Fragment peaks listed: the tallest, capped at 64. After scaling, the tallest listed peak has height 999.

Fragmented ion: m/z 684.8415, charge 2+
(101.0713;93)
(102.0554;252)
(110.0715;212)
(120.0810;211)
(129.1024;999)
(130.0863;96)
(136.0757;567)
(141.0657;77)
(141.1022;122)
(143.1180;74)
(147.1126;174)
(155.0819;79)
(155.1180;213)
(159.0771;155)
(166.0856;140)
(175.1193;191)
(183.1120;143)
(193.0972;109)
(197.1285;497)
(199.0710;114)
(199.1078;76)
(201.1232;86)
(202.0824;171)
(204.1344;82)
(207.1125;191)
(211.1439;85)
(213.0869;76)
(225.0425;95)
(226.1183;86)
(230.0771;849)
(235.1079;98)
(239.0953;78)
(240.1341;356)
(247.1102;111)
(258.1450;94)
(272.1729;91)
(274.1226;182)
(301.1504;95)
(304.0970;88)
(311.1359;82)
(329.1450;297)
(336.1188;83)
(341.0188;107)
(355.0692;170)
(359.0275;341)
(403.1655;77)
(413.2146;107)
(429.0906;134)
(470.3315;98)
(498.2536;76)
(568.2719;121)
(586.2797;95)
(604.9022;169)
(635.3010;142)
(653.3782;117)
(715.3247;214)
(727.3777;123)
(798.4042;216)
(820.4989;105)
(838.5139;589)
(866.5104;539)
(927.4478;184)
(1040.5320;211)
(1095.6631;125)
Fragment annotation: 147.11 y1 +K, 413.21 y3 +HE, 727.38 y6 +SIN, 798.40 y7 +A, 927.45 y8 +E, 1040.53 y9 +I, 230.08 b2 +D(+57.02)G, 329.15 b3 +V, 129.10 y1-H2O, 130.09 y1-NH3, 258.15 y2-H2O, 311.14 b3-H2O, 202.08 a2, 301.15 a3, 102.06 imm. E, 110.07 imm. H
Plausible peptides:
#1 D(+57.02)GVIEASINHEK - 40%
#2 (+57.02)-DGVIEASINHEK - 25%
#3 something else - 35%
The site of the modification is ambiguous.

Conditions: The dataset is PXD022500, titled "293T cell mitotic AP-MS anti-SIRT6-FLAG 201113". Species: Homo sapiens. Recorded for this sample: strain: HEK293T; material: cells; treatment: paclitaxel (mitotic arrest); time: mitosis; medium: DMEM with 10% fetal bovine serum; extract: anti-FLAG immunoprecipitation, in-gel digest. Proteolysis: trypsin. Peptides were fragmented with HCD and the spectra were recorded on Q Exactive HF.